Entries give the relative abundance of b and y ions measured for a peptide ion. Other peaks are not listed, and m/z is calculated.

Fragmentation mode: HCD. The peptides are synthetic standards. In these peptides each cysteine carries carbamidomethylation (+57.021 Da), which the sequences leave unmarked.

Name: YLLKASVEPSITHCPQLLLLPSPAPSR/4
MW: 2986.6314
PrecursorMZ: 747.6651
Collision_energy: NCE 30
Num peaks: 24
175.1190 2 y(1)
264.1505 7 y(5)²⁺
277.1547 4 b(2)
356.1928 19 y(7)²⁺
359.2037 4 y(3)
390.2387 2 b(3)
412.7349 4 y(8)²⁺
452.7606 2 b(8)²⁺
527.2936 22 y(5)
589.3708 2 b(5)
608.9819 2 b(16)³⁺
614.3256 8 y(6)
646.6766 3 b(17)³⁺
676.4028 1 b(6)
711.3784 100 y(7)
800.4136 3 b(14)²⁺
824.4625 7 y(8)
904.5139 7 b(8)
912.9693 18 b(16)²⁺
937.5466 4 y(9)
969.5113 23 b(17)²⁺
1026.0533 16 b(18)²⁺
1082.5953 7 b(19)²⁺
1139.1375 2 b(20)²⁺

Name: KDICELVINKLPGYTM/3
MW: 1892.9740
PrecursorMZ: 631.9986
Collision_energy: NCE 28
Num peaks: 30
150.0583 100 y(1)
244.1292 3 b(2)
251.1060 88 y(2)
323.6469 5 b(5)²⁺
357.2133 7 b(3)
380.1889 10 b(6)²⁺
414.1693 2 y(3)
429.7231 9 b(7)²⁺
486.2652 2 b(8)²⁺
517.2439 6 b(4)
518.7784 9 y(9)²⁺
568.2435 79 y(5)
607.3341 4 b(10)²⁺
646.2865 45 b(5)
663.8762 37 b(11)²⁺
681.3276 13 y(6)
712.4025 5 b(12)²⁺
740.9133 21 b(13)²⁺
759.3705 80 b(6)
809.4226 18 y(7)
822.4449 43 b(14)²⁺
858.4390 96 b(7)
872.9688 25 b(15)²⁺
923.4655 36 y(8)
971.5230 21 b(8)
1036.5496 23 y(9)
1085.5659 8 b(9)
1135.6180 3 y(10)
1213.6609 3 b(10)
1326.7450 2 b(11)

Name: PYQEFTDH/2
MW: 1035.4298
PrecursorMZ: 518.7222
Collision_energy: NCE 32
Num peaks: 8
156.0768 100 y(1)
261.1234 54 b(2)
271.1037 52 y(2)
372.1514 45 y(3)
389.1819 23 b(3)
648.2624 54 y(5)
776.3210 39 y(6)
939.3843 99 y(7)

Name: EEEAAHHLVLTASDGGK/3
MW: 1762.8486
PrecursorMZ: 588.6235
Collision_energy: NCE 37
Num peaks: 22
147.1128 21 y(1)
204.1343 21 y(2)
259.0925 17 b(2)
261.1557 100 y(3)
376.1827 32 y(4)
388.1351 5 b(3)
402.6672 4 b(7)²⁺
459.2092 3 b(8)²⁺
463.2147 58 y(5)
534.2518 57 y(6)
549.3011 13 y(11)²⁺
617.8306 11 y(12)²⁺
635.2995 97 y(7)
667.2682 6 b(6)
688.8677 6 y(14)²⁺
748.3835 73 y(8)
753.3890 6 y(15)²⁺
804.3271 15 b(7)
847.4520 43 y(9)
917.4112 5 b(8)
960.5360 25 y(10)
1097.5950 22 y(11)

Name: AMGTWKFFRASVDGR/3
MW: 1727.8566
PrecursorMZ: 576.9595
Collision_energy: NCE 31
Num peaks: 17
175.1190 4 y(1)
203.0849 17 b(2)
232.1404 71 y(2)
260.1064 7 b(3)
347.1674 3 y(3)
361.1540 6 b(4)
380.7067 1 y(7)²⁺
454.2408 6 y(8)²⁺
527.7751 25 y(9)²⁺
533.2678 3 y(5)
563.2867 3 b(9)²⁺
591.8226 31 y(10)²⁺
684.8622 29 y(11)²⁺
735.3860 10 y(12)²⁺
749.3690 12 b(13)²⁺
763.8968 100 y(13)²⁺
829.4170 8 y(14)²⁺

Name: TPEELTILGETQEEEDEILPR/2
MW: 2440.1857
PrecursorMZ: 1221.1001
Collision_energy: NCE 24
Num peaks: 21
175.1190 15 y(1)
272.1717 54 y(2)
385.2558 46 y(3)
498.3398 8 y(4)
570.2770 31 b(5)
627.3824 15 y(5)
671.3246 23 b(6)
784.4087 38 b(7)
871.4520 8 y(7)
897.4928 38 b(8)
1083.5569 15 b(10)
1129.5371 15 y(9)
1184.6045 15 b(11)
1257.5957 8 y(10)
1358.6434 38 y(11)
1441.7057 8 b(13)
1487.6860 15 y(12)
1544.7075 100 y(13)
1657.7915 69 y(14)
1770.8756 15 y(15)
1871.9232 15 y(16)

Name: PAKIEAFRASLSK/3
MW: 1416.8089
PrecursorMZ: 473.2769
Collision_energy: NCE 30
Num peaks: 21
147.1128 46 y(1)
169.0972 32 b(2)
234.1448 24 y(2)
297.1921 11 b(3)
347.2289 5 y(3)
410.2762 8 b(4)
440.2560 14 y(8)²⁺
457.2664 3 b(8)²⁺
504.7773 22 y(9)²⁺
536.3009 16 b(10)²⁺
539.3188 5 b(5)
561.3193 78 y(10)²⁺
592.8430 11 b(11)²⁺
625.3668 100 y(11)²⁺
636.3589 19 b(12)²⁺
660.8853 100 y(12)²⁺
661.3992 68 y(6)
808.4676 5 y(7)
879.5047 11 y(8)
1008.5472 22 y(9)
1121.6313 11 y(10)

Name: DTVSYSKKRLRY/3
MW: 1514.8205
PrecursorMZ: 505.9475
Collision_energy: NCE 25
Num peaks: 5
217.0819 19 b(2)
475.7983 5 y(7)²⁺
557.3300 16 y(8)²⁺
600.8460 100 y(9)²⁺
650.3802 73 y(10)²⁺

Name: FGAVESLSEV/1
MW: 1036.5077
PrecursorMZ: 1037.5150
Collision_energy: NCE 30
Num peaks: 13
118.0863 2 y(1)
205.0972 30 b(2)
276.1343 100 b(3)
334.1609 19 y(3)
375.2027 38 b(4)
447.2449 5 y(4)
504.2453 26 b(5)
534.2770 4 y(5)
591.2773 28 b(6)
663.3196 7 y(6)
704.3614 16 b(7)
791.3934 5 b(8)
920.4360 5 b(9)

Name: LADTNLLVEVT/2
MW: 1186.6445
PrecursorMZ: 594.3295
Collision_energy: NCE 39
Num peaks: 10
120.0655 100 y(1)
185.1284 40 b(2)
219.1339 44 y(2)
300.1554 15 b(3)
348.1765 3 y(3)
401.2031 10 b(4)
515.2460 48 b(5)
628.3301 66 b(6)
741.4141 23 b(7)
840.4825 6 b(8)

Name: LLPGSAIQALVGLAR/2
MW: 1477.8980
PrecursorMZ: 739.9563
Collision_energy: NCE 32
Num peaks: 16
175.1190 8 y(1)
227.1754 4 b(2)
246.1561 3 y(2)
416.2616 11 y(4)
515.3300 8 y(5)
539.3188 1 b(6)
626.8723 100 y(13)²⁺
628.4141 10 y(6)
683.4142 4 y(14)²⁺
699.4512 22 y(7)
827.5098 41 y(8)
940.5938 28 y(9)
1011.6309 9 y(10)
1098.6630 8 y(11)
1155.6844 13 y(12)
1252.7372 31 y(13)

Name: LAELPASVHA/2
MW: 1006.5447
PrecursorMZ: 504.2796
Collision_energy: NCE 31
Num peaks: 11
185.1284 70 b(2)
227.1139 55 y(2)
291.1557 26 y(6)²⁺
314.1711 66 b(3)
326.1823 7 y(3)
413.2143 8 y(4)
484.2514 6 y(5)
581.3042 100 y(6)
694.3882 17 y(7)
823.4308 19 y(8)
894.4680 13 y(9)

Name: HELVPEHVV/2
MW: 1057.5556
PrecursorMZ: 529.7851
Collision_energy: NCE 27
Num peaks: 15
217.1547 5 y(2)
240.1343 4 b(4)²⁺
267.1088 18 b(2)
354.2136 5 y(3)
380.1928 5 b(3)
421.7114 100 b(7)²⁺
471.2456 39 b(8)²⁺
479.2613 15 b(4)
576.3140 2 b(5)
580.3090 18 y(5)
679.3774 4 y(6)
705.3566 20 b(6)
792.4614 9 y(7)
842.4155 7 b(7)
921.5040 6 y(8)